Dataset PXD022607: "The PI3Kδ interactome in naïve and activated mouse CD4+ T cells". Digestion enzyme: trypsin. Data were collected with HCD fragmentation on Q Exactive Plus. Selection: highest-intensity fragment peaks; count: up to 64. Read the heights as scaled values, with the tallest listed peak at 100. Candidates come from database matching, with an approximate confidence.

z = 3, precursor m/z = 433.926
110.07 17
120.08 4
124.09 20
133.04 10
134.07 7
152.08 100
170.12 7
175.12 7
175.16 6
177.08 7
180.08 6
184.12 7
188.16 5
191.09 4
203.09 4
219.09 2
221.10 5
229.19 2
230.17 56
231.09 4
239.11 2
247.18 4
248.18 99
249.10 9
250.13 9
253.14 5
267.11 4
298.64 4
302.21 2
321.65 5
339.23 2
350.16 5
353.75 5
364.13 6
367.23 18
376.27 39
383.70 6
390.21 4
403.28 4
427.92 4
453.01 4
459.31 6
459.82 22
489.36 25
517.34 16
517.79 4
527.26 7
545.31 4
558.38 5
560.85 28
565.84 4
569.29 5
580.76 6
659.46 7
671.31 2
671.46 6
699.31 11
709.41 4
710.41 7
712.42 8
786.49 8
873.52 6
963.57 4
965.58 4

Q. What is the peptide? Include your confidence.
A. (+229.16)-HC(+57.02)NGILK(+229.16)
ID confidence: 90%
Lower-ranked matches: none

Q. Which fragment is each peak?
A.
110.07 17 immonium H
120.08 4 unassigned
124.09 20 unassigned
133.04 10 immonium C(cam)
134.07 7 unassigned
152.08 100 unassigned
170.12 7 unassigned
175.12 7 unassigned
175.16 6 unassigned
177.08 7 unassigned
180.08 6 unassigned
184.12 7 b1++
188.16 5 unassigned
191.09 4 unassigned
203.09 4 unassigned
219.09 2 unassigned
221.10 5 unassigned
229.19 2 unassigned
230.17 56 cleaved tag
231.09 4 unassigned
239.11 2 unassigned
247.18 4 unassigned
248.18 99 unassigned
249.10 9 unassigned
250.13 9 unassigned
253.14 5 unassigned
267.11 4 unassigned
298.64 4 unassigned
302.21 2 unassigned
321.65 5 unassigned
339.23 2 a1+
350.16 5 unassigned
353.75 5 unassigned
364.13 6 unassigned
367.23 18 b1+
376.27 39 y1+
383.70 6 unassigned
390.21 4 unassigned
403.28 4 unassigned
427.92 4 parent-H2O+++
453.01 4 unassigned
459.31 6 unassigned
459.82 22 unassigned
489.36 25 y2+
517.34 16 unassigned
517.79 4 unassigned
527.26 7 b2+
545.31 4 unassigned
558.38 5 unassigned
560.85 28 unassigned
565.84 4 unassigned
569.29 5 unassigned
580.76 6 unassigned
659.46 7 y4+
671.31 2 unassigned
671.46 6 unassigned
699.31 11 unassigned
709.41 4 unassigned
710.41 7 unassigned
712.42 8 unassigned
786.49 8 unassigned
873.52 6 unassigned
963.57 4 unassigned
965.58 4 unassigned

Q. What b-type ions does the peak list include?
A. b1 and b2.

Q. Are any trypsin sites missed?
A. No missed cleavages.